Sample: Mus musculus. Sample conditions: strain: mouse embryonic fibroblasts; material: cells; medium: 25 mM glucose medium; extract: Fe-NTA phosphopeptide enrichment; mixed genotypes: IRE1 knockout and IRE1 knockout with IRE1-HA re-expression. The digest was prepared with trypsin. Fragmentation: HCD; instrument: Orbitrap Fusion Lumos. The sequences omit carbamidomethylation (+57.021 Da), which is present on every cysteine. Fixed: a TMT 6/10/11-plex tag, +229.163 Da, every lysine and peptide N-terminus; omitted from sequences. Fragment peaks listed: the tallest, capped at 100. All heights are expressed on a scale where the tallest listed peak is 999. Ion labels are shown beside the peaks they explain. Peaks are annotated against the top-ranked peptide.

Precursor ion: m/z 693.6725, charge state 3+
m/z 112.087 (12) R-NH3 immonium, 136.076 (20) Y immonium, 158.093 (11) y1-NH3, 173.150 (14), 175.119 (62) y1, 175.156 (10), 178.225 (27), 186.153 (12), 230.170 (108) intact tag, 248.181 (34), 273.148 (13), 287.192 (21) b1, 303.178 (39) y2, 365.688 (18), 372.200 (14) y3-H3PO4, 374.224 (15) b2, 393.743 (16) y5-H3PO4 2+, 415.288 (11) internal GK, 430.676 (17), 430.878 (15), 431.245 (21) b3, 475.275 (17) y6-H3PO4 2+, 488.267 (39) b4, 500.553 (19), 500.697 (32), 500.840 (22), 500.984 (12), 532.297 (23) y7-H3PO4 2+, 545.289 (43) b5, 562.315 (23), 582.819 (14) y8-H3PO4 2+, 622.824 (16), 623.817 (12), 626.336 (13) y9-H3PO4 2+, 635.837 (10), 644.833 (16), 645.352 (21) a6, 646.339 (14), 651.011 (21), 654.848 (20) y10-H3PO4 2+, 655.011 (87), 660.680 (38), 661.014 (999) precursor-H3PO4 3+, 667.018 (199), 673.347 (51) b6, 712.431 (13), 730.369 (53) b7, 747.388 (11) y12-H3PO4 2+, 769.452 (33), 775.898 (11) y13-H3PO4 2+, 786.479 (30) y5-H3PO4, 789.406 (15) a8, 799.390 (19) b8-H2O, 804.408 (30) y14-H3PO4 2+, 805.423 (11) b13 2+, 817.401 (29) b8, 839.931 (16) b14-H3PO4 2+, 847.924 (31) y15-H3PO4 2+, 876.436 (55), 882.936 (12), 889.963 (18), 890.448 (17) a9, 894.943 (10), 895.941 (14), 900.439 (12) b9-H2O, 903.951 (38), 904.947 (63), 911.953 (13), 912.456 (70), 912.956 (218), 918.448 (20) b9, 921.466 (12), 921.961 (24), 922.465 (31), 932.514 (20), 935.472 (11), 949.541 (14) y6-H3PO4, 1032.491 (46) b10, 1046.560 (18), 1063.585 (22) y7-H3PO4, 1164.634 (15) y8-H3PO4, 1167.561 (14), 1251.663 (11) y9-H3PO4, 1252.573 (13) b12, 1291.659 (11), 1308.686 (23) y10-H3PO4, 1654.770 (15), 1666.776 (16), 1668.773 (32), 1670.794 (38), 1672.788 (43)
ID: GSGGGQGSTNYGKS(+79.97)QR, very high
Molecular formula: C76[13C]8H138N25[15N]2O32P
Monoisotopic mass: 2077.9948 Da
Mass error: +0.4 ppm
Matched intensity: 57%
Cleavages seen: 14 of 15
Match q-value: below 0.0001
Observed mass: 2077.996 Da
Stretches of unproven order: Y11-G12